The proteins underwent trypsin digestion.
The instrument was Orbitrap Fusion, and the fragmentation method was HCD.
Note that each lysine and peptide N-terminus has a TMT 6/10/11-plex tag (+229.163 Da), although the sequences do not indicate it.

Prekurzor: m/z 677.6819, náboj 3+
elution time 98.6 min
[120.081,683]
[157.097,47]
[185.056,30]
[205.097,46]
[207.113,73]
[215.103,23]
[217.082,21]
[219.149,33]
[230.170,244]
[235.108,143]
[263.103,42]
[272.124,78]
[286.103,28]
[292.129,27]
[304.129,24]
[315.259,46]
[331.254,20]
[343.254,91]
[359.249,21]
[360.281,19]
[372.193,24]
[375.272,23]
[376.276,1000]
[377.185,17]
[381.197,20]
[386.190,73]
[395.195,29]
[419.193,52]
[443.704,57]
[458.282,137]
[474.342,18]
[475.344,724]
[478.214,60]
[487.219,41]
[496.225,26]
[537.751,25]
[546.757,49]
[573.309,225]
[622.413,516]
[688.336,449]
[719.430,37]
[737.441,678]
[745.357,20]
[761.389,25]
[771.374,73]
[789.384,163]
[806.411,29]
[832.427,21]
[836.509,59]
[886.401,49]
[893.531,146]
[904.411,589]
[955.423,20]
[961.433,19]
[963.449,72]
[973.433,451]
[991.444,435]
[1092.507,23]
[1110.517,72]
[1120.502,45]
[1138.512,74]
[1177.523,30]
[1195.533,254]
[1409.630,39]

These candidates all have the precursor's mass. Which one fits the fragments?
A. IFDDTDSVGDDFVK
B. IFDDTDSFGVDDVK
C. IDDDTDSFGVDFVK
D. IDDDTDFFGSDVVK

Option: C; peptide: IDDDTDSFGVDFVK.

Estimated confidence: 99%
Peak assignments:
m/z 120.081: imm. F
m/z 157.097: int GV
m/z 205.097: int FG
m/z 207.113: int SF-CO
m/z 215.103: int VD
m/z 217.082: int DT
m/z 230.170: cleaved tag
m/z 235.108: int SF
m/z 263.103: int DF
m/z 272.124: int GVD
m/z 292.129: int SFG
m/z 315.259: a(1)
m/z 343.254: b(1)
m/z 359.249: y(1)-NH3
m/z 376.276: y(1)
m/z 419.193: int FGVD
m/z 458.282: b(2)
m/z 475.344: y(2)
m/z 573.309: b(3)
m/z 622.413: y(3)
m/z 688.336: b(4)
m/z 719.430: y(4)-H2O
m/z 737.441: y(4)
m/z 761.389: a(5)
m/z 771.374: b(5)-H2O
m/z 789.384: b(5)
m/z 836.509: y(5)
m/z 886.401: b(6)-H2O
m/z 893.531: y(6)
m/z 904.411: b(6)
m/z 963.449: a(7)
m/z 973.433: b(7)-H2O
m/z 991.444: b(7)
m/z 1110.517: a(8)
m/z 1120.502: b(8)-H2O
m/z 1138.512: b(8)
m/z 1177.523: b(9)-H2O
m/z 1195.533: b(9)
m/z 1409.630: b(11)